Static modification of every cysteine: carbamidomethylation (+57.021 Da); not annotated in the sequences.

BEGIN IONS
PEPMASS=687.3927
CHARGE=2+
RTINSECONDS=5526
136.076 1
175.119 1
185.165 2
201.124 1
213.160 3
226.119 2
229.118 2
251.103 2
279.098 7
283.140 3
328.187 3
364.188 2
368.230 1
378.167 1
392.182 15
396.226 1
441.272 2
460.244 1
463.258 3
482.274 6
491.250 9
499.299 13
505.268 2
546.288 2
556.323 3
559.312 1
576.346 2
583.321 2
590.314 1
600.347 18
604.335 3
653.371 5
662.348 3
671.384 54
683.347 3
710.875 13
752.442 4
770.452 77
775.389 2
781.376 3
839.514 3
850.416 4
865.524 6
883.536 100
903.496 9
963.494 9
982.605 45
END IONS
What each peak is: {"imm. Y": 136.076, "y1": 175.119, "internal-IV-CO": 185.165, "internal-DI-CO": 201.124, "internal-IV": 213.160, "internal-DI": 229.118, "a2": 251.103, "b2": 279.098, "internal-DIV": 328.187, "a3": 364.188, "b3": 392.182, "internal-DIVL": 441.272, "a4": 463.258, "y4-NH3": 482.274, "b4": 491.250, "y4": 499.299, "a5": 576.346, "y5-NH3": 583.321, "y5": 600.347, "b5": 604.335, "y6-H2O": 653.371, "y6": 671.384, "y7-H2O": 752.442, "y7": 770.452, "y8-H2O": 865.524, "y8": 883.536, "y9": 982.605}
Best hit: YDIVLVATPLNR
Posterior probability: 0.99
Could also be: none in contention
Modified residues: none; Molecular formula: C63H104N16O18; Calculated monoisotopic mass: 1372.7715 Da; Mass error: -0.4 ppm; Bonds covered: 8 of 11; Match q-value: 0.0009; Protein: Prenylcysteine oxidase 1 (PCYOX1, Q9UHG3); Position in protein: 308-319; Neutral mass: 1372.771 Da; Order taken from the database: Y1-D2, P9-N11

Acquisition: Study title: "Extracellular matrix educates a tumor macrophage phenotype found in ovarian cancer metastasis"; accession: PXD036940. Source species: Homo sapiens. Sample conditions: clinical group: ovarian cancer metastasis; extract: ECM enrichment, urea solubilization, trypsin digest. Proteins were subjected to digestion with trypsin. Spectra from Q Exactive.